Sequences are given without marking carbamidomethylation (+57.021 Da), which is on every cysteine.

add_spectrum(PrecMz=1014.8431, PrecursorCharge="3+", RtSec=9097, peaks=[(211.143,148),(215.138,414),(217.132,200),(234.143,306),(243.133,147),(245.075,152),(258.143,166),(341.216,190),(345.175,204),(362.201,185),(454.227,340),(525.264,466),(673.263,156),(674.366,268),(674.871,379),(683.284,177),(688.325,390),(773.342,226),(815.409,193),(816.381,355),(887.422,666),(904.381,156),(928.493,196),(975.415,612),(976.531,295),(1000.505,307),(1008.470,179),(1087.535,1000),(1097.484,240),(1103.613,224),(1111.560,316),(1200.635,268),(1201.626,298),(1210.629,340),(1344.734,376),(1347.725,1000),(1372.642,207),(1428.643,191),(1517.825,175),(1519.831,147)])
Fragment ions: y2 +SK = 234.143, y3 +Q = 362.201, y4 +Y = 525.264, y5 +Y = 688.325, y6 +Q = 816.381, y7 +A = 887.422, y8 +L = 1000.505, y9 +S = 1087.535, b2 +TL = 215.138, b8 = 815.409, b9 +L = 928.493, b13 = 1372.642, y3-NH3 = 345.175, int LE = 243.133, int ED = 245.075
Peptide call: TLESSPSLLEAEDIEDLISLAQYYQSK
Estimated confidence: near certain
Mods: none
Precursor error: +3.5 ppm
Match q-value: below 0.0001
Source protein: TBC1 domain family member 23 (TBC1D23, A0A671W6L2)
Looks chimeric with: KLPNDIAETEVISLGLPFGDVTNLLMLK (3+), giving y10 = 1103.613, b10 = 1111.560, b11 = 1210.629, y12 = 1347.725, y14 = 1517.825

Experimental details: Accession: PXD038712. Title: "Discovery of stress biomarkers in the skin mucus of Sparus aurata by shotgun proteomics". Sample species: Sparus aurata. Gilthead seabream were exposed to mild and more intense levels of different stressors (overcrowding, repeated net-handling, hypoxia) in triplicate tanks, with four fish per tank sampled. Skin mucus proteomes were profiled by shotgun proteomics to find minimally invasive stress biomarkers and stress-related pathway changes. Sample details: material: skin mucus; treatment: hypoxia. Protease: trypsin. The experiment used Q Exactive as its mass spectrometer.